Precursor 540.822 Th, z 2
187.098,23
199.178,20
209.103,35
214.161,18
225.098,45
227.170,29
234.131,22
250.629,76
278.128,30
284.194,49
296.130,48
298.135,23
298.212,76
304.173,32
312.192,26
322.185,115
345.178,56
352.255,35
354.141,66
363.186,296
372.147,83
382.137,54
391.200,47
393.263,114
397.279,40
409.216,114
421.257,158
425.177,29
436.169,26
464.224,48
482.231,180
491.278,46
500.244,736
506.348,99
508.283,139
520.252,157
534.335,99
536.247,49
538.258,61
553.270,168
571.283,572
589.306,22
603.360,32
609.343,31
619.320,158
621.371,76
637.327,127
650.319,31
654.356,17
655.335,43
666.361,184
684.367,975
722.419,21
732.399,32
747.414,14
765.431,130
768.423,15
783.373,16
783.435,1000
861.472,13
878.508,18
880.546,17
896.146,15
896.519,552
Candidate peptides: {"ALIVLAHSEK": 0.99}
Monoisotopic mass: 1079.6339 Da | Matched intensity: 73% | Bond coverage: 6 of 9 | Protein: NAD(P)H dehydrogenase [quinone] 1 (Nqo1, Q64669) | Protein's organism: Mus musculus | Order taken from the database: A1-L2, S8-K10
Labelled peaks: y7 at 783.435, y6 at 684.367, y4 at 500.244, y5 at 571.283, y8 at 896.519, y3 at 363.186, y6-H2O at 666.361, y4-H2O at 482.231, y5-H2O at 553.270, internal VLAH at 421.257, y7-H2O at 765.431, internal LAH at 322.185, internal LAHS at 409.216, b3 at 298.212, internal HSE at 354.141, y3-H2O at 345.178, internal VLA at 284.194, internal HS at 225.098, b4 at 397.279, internal AH at 209.103, internal AHSE at 425.177, y8-H2O at 878.508

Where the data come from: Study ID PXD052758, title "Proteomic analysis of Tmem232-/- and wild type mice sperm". Source species: Mus musculus. Conditions of this sample: material: sperm from caudal epididymis; time: 8 weeks old; multiplexed genotypes: Tmem232 knockout and wild type. Digestion of the proteins employed trypsin. Analysis was carried out on timsTOF Pro. Peaks come from MaxQuant's processed lists, in which most multiply charged fragments are given as 1+.